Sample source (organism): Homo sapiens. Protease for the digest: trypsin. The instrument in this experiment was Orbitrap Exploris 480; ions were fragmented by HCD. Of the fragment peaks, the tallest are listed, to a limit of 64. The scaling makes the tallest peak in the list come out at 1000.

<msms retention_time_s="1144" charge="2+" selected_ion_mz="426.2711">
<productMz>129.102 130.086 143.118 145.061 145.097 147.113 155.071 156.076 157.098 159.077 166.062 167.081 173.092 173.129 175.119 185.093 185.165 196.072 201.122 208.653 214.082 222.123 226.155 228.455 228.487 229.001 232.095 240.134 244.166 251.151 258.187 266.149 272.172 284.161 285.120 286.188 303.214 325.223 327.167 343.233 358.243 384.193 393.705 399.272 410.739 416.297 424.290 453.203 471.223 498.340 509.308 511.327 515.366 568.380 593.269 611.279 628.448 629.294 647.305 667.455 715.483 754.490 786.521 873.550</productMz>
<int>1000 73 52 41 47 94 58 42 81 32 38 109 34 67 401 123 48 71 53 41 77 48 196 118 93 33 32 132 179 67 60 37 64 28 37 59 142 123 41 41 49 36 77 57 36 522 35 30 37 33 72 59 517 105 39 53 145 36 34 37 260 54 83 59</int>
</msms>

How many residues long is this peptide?
It contains 8 residues.

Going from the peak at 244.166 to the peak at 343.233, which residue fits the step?
The two peaks differ by 99.067; this matches valine (V), residue mass 99.068.

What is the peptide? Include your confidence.
PSVPKVPK, 0.99

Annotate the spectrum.
129.102: y1-H2O+ | 226.155: y2-H2O+ | 244.166: y2+ | 325.223: y3-H2O+ | 185.093: b2+ | 167.081: b2-H2O+ | 568.380: y5+ | 147.113: y1+ | 157.098: a2+ | 130.086: y1-NH3+ | 509.308: b5+ | 754.490: y7+ | 343.233: y3+ | 266.149: b3-H2O+ | 667.455: y6+ | 284.161: b3+

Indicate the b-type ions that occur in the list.
b2, b3 and b5.

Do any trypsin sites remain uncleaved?
The sequence shows 1: after K5.

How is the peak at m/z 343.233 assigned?
The annotation at m/z 343.233 is y3+, which stands for the last 3 residues (VPK), charge 1+.

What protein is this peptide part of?
Histone H1.10 (H1-10, Q92522), residues 203 to 210.